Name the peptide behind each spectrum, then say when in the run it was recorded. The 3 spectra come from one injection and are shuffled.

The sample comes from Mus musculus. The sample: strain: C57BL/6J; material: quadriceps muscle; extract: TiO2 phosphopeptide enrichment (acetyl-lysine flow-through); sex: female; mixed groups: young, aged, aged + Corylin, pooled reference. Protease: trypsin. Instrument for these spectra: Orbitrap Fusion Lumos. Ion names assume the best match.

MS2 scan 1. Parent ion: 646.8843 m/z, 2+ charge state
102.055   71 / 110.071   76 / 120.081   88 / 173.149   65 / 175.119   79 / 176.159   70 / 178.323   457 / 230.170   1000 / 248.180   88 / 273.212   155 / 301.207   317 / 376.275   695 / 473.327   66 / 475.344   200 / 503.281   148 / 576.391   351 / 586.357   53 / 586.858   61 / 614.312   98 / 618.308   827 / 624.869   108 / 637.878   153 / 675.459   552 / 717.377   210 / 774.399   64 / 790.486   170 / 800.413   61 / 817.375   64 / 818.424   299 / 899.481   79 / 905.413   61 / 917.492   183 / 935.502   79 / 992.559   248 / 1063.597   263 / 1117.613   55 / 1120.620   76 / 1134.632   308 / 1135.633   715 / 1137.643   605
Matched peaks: 230.170: whole tag, 618.308: b3, 376.275: y1, 675.459: y4, 576.391: y3, 301.207: b1, 818.424: b5, 992.559: y6, 717.377: b4, 475.344: y2, 917.492: b6, 790.486: y5, 273.212: a1, 637.878: precursor-H2O^2, 503.281: b2, 899.481: b6-H2O, 800.413: b5-H2O
Peptide call: [TMT6plex]-AW[Oxidation]DVTVK[TMT6plex] [90%]
Retention time: 48.1 min

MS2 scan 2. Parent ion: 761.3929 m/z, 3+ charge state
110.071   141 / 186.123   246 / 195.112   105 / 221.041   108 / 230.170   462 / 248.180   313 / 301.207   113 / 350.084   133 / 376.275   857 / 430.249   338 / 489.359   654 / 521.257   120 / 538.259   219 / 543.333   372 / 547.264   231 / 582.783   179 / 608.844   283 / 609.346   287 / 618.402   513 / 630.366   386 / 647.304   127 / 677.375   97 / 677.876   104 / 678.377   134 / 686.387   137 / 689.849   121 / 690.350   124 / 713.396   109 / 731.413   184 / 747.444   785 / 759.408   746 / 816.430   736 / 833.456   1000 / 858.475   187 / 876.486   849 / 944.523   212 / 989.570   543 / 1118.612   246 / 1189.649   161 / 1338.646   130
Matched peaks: 376.275: y1, 876.486: y5, 747.444: y4, 489.359: y2, 989.570: y6, 618.402: y3, 230.170: whole tag, 1118.612: y7, 547.264: b8^2, 538.259: b8-H2O^2, 944.523: b7, 858.475: y5-H2O, 582.783: b9^2, 1189.649: y8, 350.084: int. C[Methylthio]AE, 1338.646: y9, 647.304: b10^2, 221.041: int. C[Methylthio]A
Peptide call: AELSEGK[TMT6plex]C[Methylthio]AELEEELK[TMT6plex] [99%]
Retention time: 66.6 min

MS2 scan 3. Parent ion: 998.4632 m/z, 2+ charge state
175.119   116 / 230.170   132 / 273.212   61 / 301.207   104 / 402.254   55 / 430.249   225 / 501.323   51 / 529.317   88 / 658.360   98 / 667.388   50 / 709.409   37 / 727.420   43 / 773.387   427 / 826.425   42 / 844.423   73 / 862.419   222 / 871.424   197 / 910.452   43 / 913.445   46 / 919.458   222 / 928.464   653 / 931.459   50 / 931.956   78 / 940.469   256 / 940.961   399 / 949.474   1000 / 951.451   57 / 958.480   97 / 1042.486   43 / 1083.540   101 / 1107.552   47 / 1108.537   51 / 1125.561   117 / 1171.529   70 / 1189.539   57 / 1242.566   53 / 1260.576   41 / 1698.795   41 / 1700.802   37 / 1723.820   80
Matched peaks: 949.474: precursor-H3PO4^2, 773.387: b5, 430.249: b2, 862.419: b14-H3PO4^2, 230.170: whole tag, 1125.561: y10-H3PO4, 175.119: y1, 301.207: b1, 658.360: b4, 529.317: b3, 1723.820: b14-H3PO4, 844.423: b6, 1171.529: b9-H3PO4, 273.212: a1, 402.254: a2, 1242.566: b10-H3PO4, 501.323: a3, 913.445: b7-H3PO4, 727.420: y6, 1042.486: b8-H3PO4, 709.409: y6-H2O
Peptide call: [TMT6plex]-AEVEDAS[Phospho]EEAPLRDR [99%]
Retention time: 33.9 min